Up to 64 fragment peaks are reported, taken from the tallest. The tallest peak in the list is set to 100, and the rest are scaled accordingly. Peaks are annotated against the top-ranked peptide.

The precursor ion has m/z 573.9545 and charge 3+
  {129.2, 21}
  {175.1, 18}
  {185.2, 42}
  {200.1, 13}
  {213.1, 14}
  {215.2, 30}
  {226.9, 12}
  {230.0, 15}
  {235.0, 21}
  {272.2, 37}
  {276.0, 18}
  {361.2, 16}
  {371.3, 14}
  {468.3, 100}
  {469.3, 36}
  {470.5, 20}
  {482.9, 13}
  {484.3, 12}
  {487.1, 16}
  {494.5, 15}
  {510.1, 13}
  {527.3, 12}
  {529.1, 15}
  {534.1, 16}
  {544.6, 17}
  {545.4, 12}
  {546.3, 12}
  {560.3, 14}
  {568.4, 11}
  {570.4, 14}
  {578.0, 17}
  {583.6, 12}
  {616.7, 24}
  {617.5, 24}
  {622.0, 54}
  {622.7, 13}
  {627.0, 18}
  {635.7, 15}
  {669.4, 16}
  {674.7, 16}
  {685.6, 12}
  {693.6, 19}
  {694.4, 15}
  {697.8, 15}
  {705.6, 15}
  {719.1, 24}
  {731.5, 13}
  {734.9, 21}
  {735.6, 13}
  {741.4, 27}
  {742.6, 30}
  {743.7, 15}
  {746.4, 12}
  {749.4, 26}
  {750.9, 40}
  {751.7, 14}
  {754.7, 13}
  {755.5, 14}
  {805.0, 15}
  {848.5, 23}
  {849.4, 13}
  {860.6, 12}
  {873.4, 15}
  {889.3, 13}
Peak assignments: 175.1 is y1 | 185.2 is a2 | 213.1 is b2 | 272.2 is y2 | 371.3 is y3 | 468.3 is y4 | 469.3 is y4 13C | 627.0 is b12++ | 749.4 is b8 | 754.7 is y14++ | 848.5 is b9 | 849.4 is b9 13C
Proposed sequence: IVGDHGGIVEC(cam)DPVPR 99%
Chemical formula: C73H118N22O24S | Calculated monoisotopic mass: 1718.8410 Da | Share of listed intensity explained: 28% | Bond coverage: 7 of 15 | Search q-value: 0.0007 | Neutral mass: 1718.842 Da

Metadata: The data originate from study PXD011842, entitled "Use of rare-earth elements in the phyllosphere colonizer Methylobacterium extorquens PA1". Species: Methylorubrum extorquens PA1. Sample details: strain: PA1; material: bacterial cells. The proteins were cleaved with trypsin. Note that the data were acquired on Orbitrap Fusion with HCD fragmentation. MS2 resolution: low (0.5 m/z tolerance).